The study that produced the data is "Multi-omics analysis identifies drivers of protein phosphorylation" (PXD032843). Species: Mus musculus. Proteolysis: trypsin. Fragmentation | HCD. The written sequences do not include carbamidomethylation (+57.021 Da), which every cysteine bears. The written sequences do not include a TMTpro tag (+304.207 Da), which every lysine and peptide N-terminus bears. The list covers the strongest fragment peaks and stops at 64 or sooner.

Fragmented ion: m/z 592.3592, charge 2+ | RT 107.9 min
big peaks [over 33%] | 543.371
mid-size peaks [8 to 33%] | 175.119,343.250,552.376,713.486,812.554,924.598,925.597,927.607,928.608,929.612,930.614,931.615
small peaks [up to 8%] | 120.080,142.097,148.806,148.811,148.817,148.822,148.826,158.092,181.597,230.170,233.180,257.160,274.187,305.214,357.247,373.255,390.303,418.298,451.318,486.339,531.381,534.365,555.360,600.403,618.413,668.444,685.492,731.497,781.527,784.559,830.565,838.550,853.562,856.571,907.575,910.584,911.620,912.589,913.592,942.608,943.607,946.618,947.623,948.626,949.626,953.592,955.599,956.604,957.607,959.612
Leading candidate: LLS[Phospho]LVVR [0.50]; LIS[Phospho]LVVR [0.50]
Peak annotations, taking the likeliest candidate: 543.371 [prec-H3PO4++]; 175.119 [y_1]; 812.554 [b_5-H3PO4]; 713.486 [b_4-H3PO4]; 418.298 [b_1]; 600.403 [b_3-H3PO4]; 257.160 [y_2-NH3]; 274.187 [y_2]; 668.444 [y_6-H3PO4]; 486.339 [y_4]; 911.620 [b_6-H3PO4]; 531.381 [b_2]; 305.214 [cleaved tag]; 555.360 [y_5-H3PO4]; 373.255 [y_3]; 390.303 [a_1]; 158.092 [y_1-NH3]